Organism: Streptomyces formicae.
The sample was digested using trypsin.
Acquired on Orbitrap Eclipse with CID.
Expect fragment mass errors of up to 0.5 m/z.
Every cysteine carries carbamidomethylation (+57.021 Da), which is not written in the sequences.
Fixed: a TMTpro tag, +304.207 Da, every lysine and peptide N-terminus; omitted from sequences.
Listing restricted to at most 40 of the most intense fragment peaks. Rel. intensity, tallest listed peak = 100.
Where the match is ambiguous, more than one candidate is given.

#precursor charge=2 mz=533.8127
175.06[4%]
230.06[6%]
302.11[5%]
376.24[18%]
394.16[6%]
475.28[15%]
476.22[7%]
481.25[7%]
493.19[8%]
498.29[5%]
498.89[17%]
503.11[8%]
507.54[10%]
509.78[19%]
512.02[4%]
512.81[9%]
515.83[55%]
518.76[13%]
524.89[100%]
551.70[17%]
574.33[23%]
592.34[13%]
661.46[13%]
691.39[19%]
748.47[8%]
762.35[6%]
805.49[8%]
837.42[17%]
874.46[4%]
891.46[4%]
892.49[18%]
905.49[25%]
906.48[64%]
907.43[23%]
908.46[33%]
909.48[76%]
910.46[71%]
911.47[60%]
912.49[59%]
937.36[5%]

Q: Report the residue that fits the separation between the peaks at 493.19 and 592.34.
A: The spacing comes out at 99.15. That corresponds to valine (V), residue mass 99.07.

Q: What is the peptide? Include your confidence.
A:
1. AVVSSGSR	99%

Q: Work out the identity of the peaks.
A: 175.06 [y1] | 302.11 [y3-NH3] | 376.24 [b1] | 475.28 [b2] | 493.19 [y5] | 524.89 [prec-H2O++] | 574.33 [b3] | 592.34 [y6] | 661.46 [b4] | 691.39 [y7] | 748.47 [b5] | 805.49 [b6] | 874.46 [b7-H2O] | 892.49 [b7]

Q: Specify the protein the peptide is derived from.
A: ATP-dependent Clp protease adapter protein ClpS (clpS, A0A291Q9G5), residues 73 to 80.

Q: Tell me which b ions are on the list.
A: b1, b2, b3, b4, b5, b6 and b7.

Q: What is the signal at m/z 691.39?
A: You are looking at y7 at m/z 691.39, which corresponds to the last 7 residues (VVSSGSR), charge 1+.

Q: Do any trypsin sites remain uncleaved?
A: Missed cleavages: none.